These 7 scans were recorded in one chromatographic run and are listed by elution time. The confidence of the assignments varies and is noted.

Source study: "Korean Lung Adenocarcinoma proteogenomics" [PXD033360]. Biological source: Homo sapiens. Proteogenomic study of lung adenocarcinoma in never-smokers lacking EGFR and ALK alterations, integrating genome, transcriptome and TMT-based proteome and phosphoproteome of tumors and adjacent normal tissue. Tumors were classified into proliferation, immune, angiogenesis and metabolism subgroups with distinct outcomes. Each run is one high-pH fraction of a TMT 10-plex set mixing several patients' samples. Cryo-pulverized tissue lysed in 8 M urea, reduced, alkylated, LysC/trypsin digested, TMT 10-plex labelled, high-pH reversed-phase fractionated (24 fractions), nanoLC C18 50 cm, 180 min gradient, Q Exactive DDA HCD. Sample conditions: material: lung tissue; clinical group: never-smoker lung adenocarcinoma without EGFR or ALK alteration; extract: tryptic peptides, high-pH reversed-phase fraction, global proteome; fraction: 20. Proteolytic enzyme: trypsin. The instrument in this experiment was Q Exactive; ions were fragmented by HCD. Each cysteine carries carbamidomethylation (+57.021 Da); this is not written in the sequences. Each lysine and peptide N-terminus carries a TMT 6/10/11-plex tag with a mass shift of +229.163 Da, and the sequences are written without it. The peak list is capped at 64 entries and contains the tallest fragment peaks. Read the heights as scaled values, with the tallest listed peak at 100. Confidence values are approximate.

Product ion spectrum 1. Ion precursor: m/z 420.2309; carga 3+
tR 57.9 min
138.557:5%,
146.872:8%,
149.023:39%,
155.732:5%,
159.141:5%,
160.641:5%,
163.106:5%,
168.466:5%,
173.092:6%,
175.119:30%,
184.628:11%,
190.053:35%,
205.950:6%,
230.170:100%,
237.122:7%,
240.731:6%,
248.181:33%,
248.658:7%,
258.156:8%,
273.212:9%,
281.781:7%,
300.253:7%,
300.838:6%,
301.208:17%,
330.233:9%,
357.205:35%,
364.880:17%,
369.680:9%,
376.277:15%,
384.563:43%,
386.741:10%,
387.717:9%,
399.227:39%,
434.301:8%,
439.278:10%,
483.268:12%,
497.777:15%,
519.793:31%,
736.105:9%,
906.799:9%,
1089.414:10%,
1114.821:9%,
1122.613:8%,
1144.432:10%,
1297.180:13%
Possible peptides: no confident match

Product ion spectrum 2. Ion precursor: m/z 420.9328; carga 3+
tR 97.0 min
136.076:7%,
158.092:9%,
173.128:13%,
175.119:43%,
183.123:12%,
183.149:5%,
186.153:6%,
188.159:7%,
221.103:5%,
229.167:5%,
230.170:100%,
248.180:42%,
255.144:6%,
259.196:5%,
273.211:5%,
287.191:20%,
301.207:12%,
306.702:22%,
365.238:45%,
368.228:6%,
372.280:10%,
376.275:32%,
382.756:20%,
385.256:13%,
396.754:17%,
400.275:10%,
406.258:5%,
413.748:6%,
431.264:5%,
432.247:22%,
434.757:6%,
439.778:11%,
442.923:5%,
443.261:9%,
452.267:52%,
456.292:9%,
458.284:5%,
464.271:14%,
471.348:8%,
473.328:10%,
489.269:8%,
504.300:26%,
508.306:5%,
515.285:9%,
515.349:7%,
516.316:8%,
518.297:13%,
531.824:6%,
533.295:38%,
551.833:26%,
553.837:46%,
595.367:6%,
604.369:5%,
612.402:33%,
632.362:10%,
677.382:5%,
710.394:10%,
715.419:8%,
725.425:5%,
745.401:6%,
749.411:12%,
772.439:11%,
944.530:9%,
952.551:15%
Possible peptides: unknown

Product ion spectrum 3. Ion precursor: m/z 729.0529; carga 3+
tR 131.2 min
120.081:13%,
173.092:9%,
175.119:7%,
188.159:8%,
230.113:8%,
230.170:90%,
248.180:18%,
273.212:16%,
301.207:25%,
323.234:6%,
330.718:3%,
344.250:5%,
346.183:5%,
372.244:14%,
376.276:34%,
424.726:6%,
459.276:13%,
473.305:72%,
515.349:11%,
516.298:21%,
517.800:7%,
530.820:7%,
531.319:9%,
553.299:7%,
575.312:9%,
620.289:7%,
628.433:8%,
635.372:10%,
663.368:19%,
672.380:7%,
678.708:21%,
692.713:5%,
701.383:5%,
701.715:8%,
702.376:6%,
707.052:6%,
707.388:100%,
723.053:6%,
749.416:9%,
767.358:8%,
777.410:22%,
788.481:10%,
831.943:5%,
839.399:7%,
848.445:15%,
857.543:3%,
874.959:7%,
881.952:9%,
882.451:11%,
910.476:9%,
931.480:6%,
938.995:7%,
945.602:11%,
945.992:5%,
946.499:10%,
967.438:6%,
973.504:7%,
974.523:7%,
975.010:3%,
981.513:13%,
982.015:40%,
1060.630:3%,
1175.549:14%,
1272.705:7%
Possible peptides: none found

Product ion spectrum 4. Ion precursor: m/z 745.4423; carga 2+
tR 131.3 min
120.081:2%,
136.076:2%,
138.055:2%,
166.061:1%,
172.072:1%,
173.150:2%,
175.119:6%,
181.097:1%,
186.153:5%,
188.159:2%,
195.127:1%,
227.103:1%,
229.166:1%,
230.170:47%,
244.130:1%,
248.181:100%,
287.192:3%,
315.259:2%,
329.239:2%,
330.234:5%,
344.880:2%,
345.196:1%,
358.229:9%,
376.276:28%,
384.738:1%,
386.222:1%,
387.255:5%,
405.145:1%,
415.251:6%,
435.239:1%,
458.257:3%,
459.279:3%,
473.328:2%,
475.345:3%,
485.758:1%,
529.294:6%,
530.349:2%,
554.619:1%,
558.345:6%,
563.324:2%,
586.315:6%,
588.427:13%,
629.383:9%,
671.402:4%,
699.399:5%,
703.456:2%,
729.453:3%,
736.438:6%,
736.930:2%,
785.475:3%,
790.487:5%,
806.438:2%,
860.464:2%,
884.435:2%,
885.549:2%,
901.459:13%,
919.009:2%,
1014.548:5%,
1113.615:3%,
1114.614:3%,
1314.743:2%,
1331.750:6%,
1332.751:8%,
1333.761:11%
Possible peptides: no confident match

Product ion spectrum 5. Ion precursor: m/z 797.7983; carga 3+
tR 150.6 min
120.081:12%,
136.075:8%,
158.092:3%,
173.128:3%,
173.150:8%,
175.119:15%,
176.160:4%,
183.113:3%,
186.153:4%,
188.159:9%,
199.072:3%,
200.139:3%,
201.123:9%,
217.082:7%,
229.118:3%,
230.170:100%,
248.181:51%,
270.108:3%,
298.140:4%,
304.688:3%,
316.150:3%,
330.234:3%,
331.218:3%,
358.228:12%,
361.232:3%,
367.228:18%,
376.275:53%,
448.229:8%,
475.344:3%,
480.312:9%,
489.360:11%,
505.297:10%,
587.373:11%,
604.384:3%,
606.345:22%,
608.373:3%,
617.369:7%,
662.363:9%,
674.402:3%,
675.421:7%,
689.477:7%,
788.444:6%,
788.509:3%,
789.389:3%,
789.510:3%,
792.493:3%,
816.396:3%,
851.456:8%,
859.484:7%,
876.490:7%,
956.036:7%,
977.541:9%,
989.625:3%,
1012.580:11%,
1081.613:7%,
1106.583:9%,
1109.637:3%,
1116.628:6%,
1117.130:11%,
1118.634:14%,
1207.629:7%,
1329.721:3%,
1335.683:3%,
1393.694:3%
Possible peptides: unassigned

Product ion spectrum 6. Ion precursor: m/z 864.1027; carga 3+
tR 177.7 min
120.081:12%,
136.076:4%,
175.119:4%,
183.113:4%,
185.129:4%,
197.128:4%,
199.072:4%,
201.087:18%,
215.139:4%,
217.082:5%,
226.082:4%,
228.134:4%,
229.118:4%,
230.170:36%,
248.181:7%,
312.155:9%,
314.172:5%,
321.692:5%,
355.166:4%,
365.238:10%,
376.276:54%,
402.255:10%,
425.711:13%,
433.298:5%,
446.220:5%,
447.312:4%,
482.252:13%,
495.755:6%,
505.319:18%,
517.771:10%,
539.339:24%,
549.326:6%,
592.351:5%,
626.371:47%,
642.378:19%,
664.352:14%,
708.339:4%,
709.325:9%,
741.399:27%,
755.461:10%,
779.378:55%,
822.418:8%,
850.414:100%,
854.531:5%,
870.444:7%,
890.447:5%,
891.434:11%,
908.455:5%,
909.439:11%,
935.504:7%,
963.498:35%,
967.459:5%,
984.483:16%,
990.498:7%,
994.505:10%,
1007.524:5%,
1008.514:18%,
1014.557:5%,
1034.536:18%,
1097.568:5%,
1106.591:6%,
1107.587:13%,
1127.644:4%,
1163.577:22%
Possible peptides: not identified

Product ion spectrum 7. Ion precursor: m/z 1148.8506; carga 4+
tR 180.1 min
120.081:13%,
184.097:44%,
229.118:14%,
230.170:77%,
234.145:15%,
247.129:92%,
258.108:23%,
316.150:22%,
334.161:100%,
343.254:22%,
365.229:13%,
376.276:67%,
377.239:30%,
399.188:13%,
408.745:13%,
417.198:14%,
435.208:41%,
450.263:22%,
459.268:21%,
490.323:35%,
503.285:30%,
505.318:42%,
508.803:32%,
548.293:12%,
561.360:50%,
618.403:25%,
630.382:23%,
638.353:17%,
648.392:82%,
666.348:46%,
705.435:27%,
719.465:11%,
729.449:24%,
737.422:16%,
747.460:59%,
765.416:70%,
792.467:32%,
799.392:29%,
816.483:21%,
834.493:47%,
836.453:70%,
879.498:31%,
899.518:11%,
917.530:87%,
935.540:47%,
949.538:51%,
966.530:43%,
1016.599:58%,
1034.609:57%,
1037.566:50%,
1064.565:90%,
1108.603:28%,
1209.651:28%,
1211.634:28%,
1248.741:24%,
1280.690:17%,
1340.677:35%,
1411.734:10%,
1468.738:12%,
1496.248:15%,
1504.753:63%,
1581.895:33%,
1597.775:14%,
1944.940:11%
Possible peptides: unidentified